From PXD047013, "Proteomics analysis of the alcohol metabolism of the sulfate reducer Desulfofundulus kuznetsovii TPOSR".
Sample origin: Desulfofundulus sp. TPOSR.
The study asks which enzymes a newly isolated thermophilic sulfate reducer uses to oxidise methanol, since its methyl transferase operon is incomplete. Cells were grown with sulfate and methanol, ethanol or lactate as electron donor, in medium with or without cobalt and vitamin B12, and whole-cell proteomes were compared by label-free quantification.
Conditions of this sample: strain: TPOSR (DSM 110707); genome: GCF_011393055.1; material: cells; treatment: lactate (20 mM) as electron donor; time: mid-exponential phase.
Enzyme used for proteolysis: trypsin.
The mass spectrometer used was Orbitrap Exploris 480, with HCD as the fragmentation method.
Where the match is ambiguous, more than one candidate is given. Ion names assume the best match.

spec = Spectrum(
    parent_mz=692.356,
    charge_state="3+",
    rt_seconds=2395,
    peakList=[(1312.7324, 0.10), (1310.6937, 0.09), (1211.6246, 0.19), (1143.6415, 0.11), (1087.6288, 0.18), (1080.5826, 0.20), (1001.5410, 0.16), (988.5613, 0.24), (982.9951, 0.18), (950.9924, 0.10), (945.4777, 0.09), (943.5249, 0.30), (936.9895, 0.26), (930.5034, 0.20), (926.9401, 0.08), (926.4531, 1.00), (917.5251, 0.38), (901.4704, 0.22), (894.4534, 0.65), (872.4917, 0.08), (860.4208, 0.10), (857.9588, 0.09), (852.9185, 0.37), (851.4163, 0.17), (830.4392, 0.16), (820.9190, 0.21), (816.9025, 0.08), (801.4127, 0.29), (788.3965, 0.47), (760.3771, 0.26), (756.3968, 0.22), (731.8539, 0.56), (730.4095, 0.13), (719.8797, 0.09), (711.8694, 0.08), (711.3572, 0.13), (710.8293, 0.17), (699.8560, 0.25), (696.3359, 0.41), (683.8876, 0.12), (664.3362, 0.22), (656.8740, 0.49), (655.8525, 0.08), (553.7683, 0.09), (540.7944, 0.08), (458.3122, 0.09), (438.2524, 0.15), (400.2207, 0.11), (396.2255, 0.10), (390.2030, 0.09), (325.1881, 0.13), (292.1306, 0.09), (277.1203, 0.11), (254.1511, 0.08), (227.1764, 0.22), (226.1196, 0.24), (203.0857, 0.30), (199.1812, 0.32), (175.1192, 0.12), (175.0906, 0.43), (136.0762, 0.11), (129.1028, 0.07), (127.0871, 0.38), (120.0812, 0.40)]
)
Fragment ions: immonium Y at 136.08, a2 at 175.09, y1 at 175.12, b2 at 203.09, y4 at 458.31, y9++ at 540.79, y11++ at 655.85, y12++ at 719.88, y13++ at 801.41, y7 at 830.44, y14++ at 857.96, y15++ at 901.47, y16++ at 936.99, y8 at 943.52, y9 at 1080.58, y10 at 1211.62, y11 at 1310.69
Candidate peptides:
1. AMASLYQVMHLQEDVLAR [0.99]
Modifications: none; Formula: C90H147N25O27S2; Share of listed intensity explained: 23%; Bond coverage: 12 of 17